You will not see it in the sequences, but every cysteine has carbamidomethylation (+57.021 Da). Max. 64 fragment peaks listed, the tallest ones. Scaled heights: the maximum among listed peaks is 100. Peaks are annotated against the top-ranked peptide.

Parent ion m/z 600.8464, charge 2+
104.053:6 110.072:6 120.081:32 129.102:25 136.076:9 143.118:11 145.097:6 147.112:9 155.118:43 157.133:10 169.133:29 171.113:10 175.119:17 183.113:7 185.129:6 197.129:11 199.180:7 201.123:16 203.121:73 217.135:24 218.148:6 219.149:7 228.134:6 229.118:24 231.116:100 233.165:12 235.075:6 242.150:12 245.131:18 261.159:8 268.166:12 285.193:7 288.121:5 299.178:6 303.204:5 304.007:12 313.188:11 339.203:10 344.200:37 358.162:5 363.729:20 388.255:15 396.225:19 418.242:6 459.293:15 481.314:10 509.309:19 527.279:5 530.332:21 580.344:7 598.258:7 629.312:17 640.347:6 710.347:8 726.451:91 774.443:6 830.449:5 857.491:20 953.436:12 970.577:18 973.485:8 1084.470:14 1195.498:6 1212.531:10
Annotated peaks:
- imm(M), 104.053
- y1-H2O, 129.102
- internal-VA-CO, 143.118
- y1, 147.112
- internal-IA-CO, 157.133
- internal-PV-CO, 169.133
- internal-VA, 171.113
- internal-IA, 185.129
- internal-PV, 197.129
- y2-NH3, 201.123
- a2, 203.121
- internal-ML-CO, 217.135
- y2, 218.148
- b2, 231.116
- internal-VAA, 242.150
- internal-ML, 245.131
- internal-PVA, 268.166
- internal-AAGI, 313.188
- internal-PVAA, 339.203
- b3, 344.200
- y8++, 363.729
- y4, 388.255
- internal-PVAAG, 396.225
- y5, 459.293
- internal-PVAAGI, 509.309
- y6, 530.332
- y8, 726.451
- y9, 857.491
- y10, 970.577
Sequences that fit:
* VMLMPVAAGIAK: almost certain, 99%
Modifications: none
Calculated monoisotopic mass: 1199.6770 Da
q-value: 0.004
Observed mass: 1199.678 Da

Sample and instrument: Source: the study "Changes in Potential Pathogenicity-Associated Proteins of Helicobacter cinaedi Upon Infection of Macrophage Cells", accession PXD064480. The sample was prepared from Helicobacter cinaedi CCUG 18818 = ATCC BAA-847. Peptides were produced with trypsin as the protease. The instrument used was Q Exactive HF.